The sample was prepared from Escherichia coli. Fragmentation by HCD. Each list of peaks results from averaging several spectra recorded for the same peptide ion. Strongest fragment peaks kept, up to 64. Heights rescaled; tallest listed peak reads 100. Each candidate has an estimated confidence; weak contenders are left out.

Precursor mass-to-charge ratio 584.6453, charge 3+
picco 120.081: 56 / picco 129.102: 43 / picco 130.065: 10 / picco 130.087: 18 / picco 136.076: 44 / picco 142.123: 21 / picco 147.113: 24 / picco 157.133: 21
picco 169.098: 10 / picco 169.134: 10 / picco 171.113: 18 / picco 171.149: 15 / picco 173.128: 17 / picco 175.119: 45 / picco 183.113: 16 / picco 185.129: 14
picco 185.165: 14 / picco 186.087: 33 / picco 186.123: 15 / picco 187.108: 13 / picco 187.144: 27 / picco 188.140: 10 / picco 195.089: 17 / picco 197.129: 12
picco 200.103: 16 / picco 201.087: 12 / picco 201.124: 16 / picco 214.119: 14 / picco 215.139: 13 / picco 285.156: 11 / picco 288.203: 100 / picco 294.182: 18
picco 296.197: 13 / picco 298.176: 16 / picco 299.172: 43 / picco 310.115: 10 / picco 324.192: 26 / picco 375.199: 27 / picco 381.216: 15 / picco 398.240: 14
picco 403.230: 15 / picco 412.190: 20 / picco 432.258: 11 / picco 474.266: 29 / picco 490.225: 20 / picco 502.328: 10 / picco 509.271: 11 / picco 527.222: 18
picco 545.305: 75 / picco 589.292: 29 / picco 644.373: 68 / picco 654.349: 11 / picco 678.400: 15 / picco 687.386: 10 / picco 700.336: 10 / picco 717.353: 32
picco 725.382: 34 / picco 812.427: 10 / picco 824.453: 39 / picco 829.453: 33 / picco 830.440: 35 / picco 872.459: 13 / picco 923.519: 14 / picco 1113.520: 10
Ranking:
* IANVLKEEGFIEDFK 0.90
Residues the ladder does not order: I1-A2, L5-K6, E7-D13
Ion assignments: 120.08 is imm F, 129.10 is y1-H2O, 130.09 is y1-NH3, 147.11 is y1, 157.13 is a2, 185.13 is b2, 294.18 is y2, 299.17 is b3, 381.22 is b4-NH3, 398.24 is b4, 1113.52 is y9